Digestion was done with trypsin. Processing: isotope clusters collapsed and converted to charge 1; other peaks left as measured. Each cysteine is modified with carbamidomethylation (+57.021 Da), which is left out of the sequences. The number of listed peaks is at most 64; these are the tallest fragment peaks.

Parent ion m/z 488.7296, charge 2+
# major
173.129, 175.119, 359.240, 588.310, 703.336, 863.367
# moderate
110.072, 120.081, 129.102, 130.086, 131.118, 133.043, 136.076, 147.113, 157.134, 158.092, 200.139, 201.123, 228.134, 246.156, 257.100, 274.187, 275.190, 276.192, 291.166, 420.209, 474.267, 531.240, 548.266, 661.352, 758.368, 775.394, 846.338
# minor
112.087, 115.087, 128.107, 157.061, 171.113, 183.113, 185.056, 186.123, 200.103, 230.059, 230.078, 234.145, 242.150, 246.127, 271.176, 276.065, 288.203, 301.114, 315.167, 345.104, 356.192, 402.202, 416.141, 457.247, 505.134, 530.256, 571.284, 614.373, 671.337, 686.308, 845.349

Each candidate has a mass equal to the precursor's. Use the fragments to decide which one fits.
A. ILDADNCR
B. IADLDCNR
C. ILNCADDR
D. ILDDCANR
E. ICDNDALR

The peptide is ICDNDALR (E). Count of matched b and y ions: 2 for A, 2 for B, 2 for C, 2 for D and 7 for E.

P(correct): 99%
Peaks accounted for:
112.087 R-NH3 immonium
133.043 C(cam) immonium
158.092 y1-NH3
175.119 y1
246.127 a2
271.176 y2-NH3
288.203 y2
301.114 int. NDA
345.104 int. DND
359.240 y3
416.141 int. DNDA
474.267 y4
505.134 int. CDND
571.284 y5-NH3
588.310 y5
686.308 y6-NH3
703.336 y6
845.349 y7-H2O
846.338 y7-NH3
863.367 y7